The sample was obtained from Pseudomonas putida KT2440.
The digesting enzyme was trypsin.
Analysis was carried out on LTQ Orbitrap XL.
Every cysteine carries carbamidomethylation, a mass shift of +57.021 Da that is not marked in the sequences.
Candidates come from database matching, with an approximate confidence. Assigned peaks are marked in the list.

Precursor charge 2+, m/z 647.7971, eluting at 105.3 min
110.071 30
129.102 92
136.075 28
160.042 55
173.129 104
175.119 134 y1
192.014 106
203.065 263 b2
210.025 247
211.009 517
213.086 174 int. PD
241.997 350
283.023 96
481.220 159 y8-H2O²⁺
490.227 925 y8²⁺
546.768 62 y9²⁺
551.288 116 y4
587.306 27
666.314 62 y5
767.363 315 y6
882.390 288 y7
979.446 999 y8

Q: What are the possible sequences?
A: SDLPDTDFTQR (prob. 0.99)

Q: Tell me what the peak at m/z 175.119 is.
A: What appears at m/z 175.119 is y1, namely the last residue (R), charge 1+.

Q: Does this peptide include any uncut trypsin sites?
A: The peptide contains none.

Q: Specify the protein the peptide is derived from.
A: 33 kDa chaperonin (hslO, Q88R81), residues 2 to 12.